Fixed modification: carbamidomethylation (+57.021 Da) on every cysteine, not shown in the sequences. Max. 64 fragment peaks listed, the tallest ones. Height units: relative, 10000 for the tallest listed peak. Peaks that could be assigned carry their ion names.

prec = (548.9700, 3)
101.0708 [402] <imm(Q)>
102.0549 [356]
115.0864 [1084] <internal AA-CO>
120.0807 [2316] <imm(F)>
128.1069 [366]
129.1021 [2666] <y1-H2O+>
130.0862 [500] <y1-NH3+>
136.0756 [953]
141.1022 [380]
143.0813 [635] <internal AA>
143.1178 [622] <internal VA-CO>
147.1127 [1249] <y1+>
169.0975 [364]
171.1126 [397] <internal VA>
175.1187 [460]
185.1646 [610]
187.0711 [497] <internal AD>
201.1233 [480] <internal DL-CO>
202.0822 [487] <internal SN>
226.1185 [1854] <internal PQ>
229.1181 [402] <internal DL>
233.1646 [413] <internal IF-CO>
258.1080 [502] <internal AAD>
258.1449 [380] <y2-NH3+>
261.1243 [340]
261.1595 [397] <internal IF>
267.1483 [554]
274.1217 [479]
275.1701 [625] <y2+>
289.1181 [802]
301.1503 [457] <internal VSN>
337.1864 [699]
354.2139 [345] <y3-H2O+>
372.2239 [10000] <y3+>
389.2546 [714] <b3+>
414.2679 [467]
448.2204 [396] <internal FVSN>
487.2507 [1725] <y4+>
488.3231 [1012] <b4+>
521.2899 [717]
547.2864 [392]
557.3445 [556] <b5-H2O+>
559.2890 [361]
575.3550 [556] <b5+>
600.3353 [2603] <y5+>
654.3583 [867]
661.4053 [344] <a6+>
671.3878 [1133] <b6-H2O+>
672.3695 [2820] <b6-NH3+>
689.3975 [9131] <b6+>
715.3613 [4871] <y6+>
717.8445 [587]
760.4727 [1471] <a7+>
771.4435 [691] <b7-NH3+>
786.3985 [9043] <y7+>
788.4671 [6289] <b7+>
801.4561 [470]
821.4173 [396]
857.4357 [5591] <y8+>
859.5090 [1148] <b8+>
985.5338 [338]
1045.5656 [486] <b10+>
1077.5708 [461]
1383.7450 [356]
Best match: KIFVSNVAADLDPQK
Reliability: 99%
Competing matches: none close
Modified residues: none
Chemical formula: C74H121N19O23
Calculated mass: 1643.8883 Da
Precursor error: -0.1 ppm
Explained intensity: 87%
Cleavages seen: 12 of 14
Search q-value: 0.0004
Source protein: UBP1-associated protein 2B-like (LOC104223859, A0A1U7W8Y9)
Residues whose order the peaks leave open: K1-F3

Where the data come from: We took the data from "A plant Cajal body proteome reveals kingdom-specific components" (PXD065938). Organism of origin: Nicotiana benthamiana. Conditions of this sample: material: leaf nuclear fractions and isolated Cajal bodies; extract: fluorescence-activated sorted nuclei and particles, crosslink reversed; method: label-free, Orbitrap Exploris 480, top20 HCD; pooled peak list. Cleaved with trypsin. These are deconvoluted peaks, so an ion of higher charge, the precursor included, can appear at its 1+ m/z.